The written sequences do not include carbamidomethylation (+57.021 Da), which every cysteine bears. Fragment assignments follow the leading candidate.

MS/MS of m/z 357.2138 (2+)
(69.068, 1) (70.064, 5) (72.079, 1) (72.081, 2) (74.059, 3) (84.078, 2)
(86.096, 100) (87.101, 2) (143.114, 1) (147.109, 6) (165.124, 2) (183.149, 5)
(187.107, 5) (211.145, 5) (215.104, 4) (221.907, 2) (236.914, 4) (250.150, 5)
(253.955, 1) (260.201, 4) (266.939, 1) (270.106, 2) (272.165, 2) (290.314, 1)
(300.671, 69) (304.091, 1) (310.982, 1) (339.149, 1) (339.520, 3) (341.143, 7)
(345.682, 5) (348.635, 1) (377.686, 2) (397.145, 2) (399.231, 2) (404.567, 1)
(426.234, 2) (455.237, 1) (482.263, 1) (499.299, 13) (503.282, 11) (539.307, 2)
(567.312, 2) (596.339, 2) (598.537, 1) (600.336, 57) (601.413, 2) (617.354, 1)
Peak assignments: 260.20 y2, 503.28 y5, 600.34 y6, 300.67 y6 2+, 211.15 b2, 567.31 b6, 183.15 a2, 270.11 int(PGD), 341.14 int(PGDA), 70.06 imm(P), 86.10 imm(L/I)
Peptide: IPGDALK [0.70] or something else [0.30]
Observed mass: 712.413 Da

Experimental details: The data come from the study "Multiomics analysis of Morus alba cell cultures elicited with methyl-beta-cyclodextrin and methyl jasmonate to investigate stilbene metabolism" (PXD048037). The sample is from Morus alba. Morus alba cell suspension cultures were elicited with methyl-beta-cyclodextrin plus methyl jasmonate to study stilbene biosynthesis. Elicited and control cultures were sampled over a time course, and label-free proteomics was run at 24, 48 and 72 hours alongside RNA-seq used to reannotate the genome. Conditions of this sample: material: suspension culture cells; extract: total protein, phenol extraction, tryptic digest; time: 72 h. Protease used: trypsin. Acquisition details: instrument 6550 iFunnel Q-TOF LC/MS, fragmentation CID.